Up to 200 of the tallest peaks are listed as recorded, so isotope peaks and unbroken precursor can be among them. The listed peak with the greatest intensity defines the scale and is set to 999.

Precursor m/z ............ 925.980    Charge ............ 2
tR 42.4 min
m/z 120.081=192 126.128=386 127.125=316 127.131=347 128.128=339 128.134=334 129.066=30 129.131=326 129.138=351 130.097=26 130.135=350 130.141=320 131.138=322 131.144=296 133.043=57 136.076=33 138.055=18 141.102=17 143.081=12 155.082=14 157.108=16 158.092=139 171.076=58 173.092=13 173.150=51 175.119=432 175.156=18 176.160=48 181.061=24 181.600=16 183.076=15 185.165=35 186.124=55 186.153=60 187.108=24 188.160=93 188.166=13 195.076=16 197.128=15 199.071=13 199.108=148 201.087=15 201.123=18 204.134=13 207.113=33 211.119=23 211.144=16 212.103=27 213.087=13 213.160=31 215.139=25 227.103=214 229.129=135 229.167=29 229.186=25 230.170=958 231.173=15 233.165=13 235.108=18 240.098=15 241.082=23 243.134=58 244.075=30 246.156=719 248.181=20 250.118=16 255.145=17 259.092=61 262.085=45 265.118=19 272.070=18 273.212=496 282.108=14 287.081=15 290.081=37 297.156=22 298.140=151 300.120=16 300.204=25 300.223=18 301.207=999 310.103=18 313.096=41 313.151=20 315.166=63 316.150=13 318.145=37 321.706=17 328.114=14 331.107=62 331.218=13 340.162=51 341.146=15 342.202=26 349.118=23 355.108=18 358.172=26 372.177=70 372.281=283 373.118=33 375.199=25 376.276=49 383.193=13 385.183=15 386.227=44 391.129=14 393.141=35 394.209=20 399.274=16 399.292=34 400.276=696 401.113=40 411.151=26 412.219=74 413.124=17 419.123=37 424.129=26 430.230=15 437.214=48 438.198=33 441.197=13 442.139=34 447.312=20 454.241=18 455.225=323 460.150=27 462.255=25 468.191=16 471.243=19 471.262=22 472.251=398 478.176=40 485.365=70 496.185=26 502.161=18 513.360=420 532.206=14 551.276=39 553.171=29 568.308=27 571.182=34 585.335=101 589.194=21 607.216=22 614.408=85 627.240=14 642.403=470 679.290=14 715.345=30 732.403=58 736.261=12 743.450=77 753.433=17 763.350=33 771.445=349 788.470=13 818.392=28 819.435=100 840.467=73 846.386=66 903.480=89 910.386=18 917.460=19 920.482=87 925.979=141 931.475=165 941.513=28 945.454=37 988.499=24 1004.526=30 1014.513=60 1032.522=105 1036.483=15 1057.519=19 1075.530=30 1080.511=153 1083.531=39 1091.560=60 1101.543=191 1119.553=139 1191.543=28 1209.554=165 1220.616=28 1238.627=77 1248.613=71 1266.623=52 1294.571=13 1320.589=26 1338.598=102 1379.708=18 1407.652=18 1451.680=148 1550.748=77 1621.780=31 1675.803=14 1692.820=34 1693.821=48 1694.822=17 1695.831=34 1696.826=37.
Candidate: [TMT6plex]-AVLEEC[Carbamidomethyl]TSFIPEAR (prob. 99%)
Bonds covered: 13 of 13; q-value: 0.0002; Protein match: UMP-CMP kinase 2, mitochondrial (Cmpk2, D3ZC63); Precursor neutral mass: 1849.945 Da
Labelled peaks:
mz,ion
175.119,y1 +R
246.156,y2 +A
375.199,y3 +E
472.251,y4 +P
585.335,y5 +I
732.403,y6 +F
819.435,y7 +S
920.482,y8 +T
1080.511,y9 +C[Carbamidomethyl]
1209.554,y10 +E
1338.598,y11 +E
1451.680,y12 +L
1550.748,y13 +V
301.207,b1 +[TMT6plex]-A
400.276,b2 +V
513.360,b3 +L
642.403,b4 +E
771.445,b5 +E
931.475,b6 +C[Carbamidomethyl]
1032.522,b7 +T
1119.553,b8 +S
1266.623,b9 +F
1379.708,b10 +I
157.108,y1-18
158.092,y1-17
229.129,y2-17
358.172,y3-17
454.241,y4-18
455.225,y4-17
568.308,y5-17
1191.543,y10-18
1320.589,y11-18
753.433,b5-18
1014.513,b7-18
1101.543,b8-18
1248.613,b9-18
273.212,a1
372.281,a2
485.365,a3
614.408,a4
743.450,a5
903.480,a6
1004.526,a7
1091.560,a8
1238.627,a9
917.460,precursor-17^2
925.979,precursor^2
173.092,internal-EA-28
183.076,internal-EA-18
185.165,internal-VL-28
199.108,internal-PE-28
201.087,internal-EA
207.113,internal-SF-28
211.144,internal-IP
213.160,internal-VL
215.139,internal-LE-28
227.103,internal-PE
235.108,internal-SF
241.082,internal-EE-18
243.134,internal-LE
244.075,internal-C[Carbamidomethyl]T-18
259.092,internal-EE
262.085,internal-C[Carbamidomethyl]T
272.070,internal-EC[Carbamidomethyl]-18
290.081,internal-EC[Carbamidomethyl]
298.140,internal-PEA
331.107,internal-C[Carbamidomethyl]TS-18
342.202,internal-VLE
349.118,internal-C[Carbamidomethyl]TS
372.177,internal-LEE
373.118,internal-EC[Carbamidomethyl]T-18
391.129,internal-EC[Carbamidomethyl]T
401.113,internal-EEC[Carbamidomethyl]-18
419.123,internal-EEC[Carbamidomethyl]
471.243,internal-VLEE
496.185,internal-C[Carbamidomethyl]TSF
532.206,internal-LEEC[Carbamidomethyl]
120.081,imm(F)
133.043,imm(C(cam))
230.170,intact tag
126.128,reporter
127.125,reporter
127.131,reporter
128.128,reporter
128.134,reporter
129.131,reporter
129.138,reporter
130.135,reporter
130.141,reporter
131.138,reporter
131.144,reporter
231.173,intact tag iso1

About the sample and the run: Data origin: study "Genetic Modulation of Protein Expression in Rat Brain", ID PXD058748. The sample was sourced from Rattus norvegicus. Conditions of this sample: material: whole brain. Digest: trypsin. Spectra were acquired by HCD fragmentation; the instrument was Orbitrap Fusion.